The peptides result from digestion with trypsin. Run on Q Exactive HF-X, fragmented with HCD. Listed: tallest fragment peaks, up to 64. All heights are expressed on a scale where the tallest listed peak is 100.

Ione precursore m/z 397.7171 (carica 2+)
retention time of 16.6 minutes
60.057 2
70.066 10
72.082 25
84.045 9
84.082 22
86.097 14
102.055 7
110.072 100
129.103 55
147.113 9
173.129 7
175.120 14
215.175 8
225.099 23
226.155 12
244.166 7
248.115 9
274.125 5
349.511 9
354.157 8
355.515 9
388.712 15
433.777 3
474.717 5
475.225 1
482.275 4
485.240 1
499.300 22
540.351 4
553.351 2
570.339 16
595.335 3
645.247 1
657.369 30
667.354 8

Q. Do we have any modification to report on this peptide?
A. None.

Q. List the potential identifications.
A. HSAPGVAR
P(correct): 0.98

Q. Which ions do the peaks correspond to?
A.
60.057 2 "unknown"
70.066 10 "imm(P)"
72.082 25 "imm(V)"
84.045 9 "unknown"
84.082 22 "unknown"
86.097 14 "unknown"
102.055 7 "unknown"
110.072 100 "imm(H)"
129.103 55 "unknown"
147.113 9 "unknown"
173.129 7 "unknown"
175.120 14 "y1"
215.175 8 "unknown"
225.099 23 "b2"
226.155 12 "unknown"
244.166 7 "unknown"
248.115 9 "unknown"
274.125 5 "unknown"
349.511 9 "unknown"
354.157 8 "unknown"
355.515 9 "unknown"
388.712 15 "precursor-H2O 2+"
433.777 3 "unknown"
474.717 5 "unknown"
475.225 1 "unknown"
482.275 4 "y5-NH3"
485.240 1 "unknown"
499.300 22 "y5"
540.351 4 "unknown"
553.351 2 "unknown"
570.339 16 "y6"
595.335 3 "unknown"
645.247 1 "unknown"
657.369 30 "y7"
667.354 8 "unknown"

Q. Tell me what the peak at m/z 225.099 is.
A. m/z 225.099 is identified as b2, representing the first 2 residues (HS), charge 1+.

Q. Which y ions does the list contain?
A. y1, y5, y6 and y7.